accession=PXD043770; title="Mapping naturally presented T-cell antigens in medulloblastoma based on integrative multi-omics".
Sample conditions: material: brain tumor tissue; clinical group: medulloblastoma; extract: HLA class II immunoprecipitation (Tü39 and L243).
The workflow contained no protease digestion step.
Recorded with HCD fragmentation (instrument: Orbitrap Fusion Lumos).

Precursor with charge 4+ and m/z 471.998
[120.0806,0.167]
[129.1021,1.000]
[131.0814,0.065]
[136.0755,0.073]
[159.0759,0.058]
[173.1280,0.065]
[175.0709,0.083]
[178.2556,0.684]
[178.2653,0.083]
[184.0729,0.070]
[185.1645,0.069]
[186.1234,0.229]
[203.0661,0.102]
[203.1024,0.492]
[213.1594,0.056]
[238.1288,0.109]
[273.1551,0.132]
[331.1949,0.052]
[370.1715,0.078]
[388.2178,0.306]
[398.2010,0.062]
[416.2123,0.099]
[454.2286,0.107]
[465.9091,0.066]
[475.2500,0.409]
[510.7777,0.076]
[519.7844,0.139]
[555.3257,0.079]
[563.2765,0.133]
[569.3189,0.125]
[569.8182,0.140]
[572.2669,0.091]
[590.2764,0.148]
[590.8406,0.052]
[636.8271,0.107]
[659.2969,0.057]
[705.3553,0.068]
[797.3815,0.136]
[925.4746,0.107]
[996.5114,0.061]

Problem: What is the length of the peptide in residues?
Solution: 18 residues long.

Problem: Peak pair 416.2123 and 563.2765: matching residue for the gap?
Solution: Measured gap 147.0642 versus residue mass 147.0684: a match to phenylalanine (F).

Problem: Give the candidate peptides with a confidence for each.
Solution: GTKEFSFKIVASDSGKPS, probability 99%

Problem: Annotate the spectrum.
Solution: 203.1024 [y2 +PS] | 331.1949 [y3 +K] | 388.2178 [y4 +G] | 475.2500 [y5 +S] | 238.1288 [y5++] | 590.2764 [y6 +D] | 159.0759 [b2 +GT] | 416.2123 [b4 +KE] | 563.2765 [b5 +F] | 797.3815 [b7 +SF] | 925.4746 [b8 +K] | 519.7844 [b9++ +I] | 569.3189 [b10++ +V] | 572.2669 [y6-H2O] | 659.2969 [y7-H2O] | 398.2010 [b4-H2O] | 510.7777 [b9-H2O++] | 131.0814 [a2] | 175.0709 [internal SD-CO] | 185.1645 [internal IV-CO] | 186.1234 [internal GK] | 203.0661 [internal SD] | 213.1594 [internal IV] | 273.1551 [internal SGK] | 120.0806 [immonium F] | 569.8182 [b10++ 13C]